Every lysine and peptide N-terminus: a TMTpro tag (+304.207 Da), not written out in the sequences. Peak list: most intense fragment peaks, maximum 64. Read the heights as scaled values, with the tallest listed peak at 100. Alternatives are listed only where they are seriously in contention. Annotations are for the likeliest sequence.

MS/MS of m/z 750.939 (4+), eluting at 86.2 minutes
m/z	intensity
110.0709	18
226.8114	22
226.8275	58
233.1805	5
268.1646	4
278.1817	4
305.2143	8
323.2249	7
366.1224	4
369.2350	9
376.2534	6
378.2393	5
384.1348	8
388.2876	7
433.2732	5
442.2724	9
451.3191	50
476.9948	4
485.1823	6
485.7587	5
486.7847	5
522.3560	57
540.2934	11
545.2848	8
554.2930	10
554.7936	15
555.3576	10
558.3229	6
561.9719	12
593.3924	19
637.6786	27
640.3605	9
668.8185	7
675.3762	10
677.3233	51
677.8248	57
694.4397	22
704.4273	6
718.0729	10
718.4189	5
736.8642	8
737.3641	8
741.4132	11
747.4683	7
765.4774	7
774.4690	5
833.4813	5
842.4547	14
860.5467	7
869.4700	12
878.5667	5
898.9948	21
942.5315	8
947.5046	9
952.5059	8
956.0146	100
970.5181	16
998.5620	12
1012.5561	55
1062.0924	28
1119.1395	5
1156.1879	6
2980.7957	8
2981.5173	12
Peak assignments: y1 +K at 451.3191 | y2 +A at 522.3560 | y3 +A at 593.3924 | y4 +T at 694.4397 | y5 +A at 765.4774 | y6 +L at 878.5667 | b1 +H at 442.2724 | b2 +I at 555.3576 | b2++ at 278.1817 | b4++ +IS at 378.2393 | b12++ at 842.4547 | b12+++ at 561.9719 | b13++ +L at 898.9948 | b14++ +N at 956.0146 | b14+++ at 637.6786 | b15++ +L at 1012.5561 | b15+++ at 675.3762 | b16++ +V at 1062.0924 | y5-H2O at 747.4683 | y6-H2O at 860.5467 | b4-H2O++ at 369.2350 | b10-H2O++ at 718.4189 | b14-NH3++ at 947.5046 | immonium H at 110.0709 | cleaved tag at 305.2143
Best match: HIISINDLSRDDLNLVLATAAK
Match probability: 0.99
Modifications: only the fixed ones; Formula: C120[13C]14H228N32[15N]4O40; Calculated monoisotopic mass: 2999.7265 Da; Share of listed intensity explained: 53%; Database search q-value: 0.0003

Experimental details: The sample was digested using trypsin. Run on Orbitrap Fusion Lumos.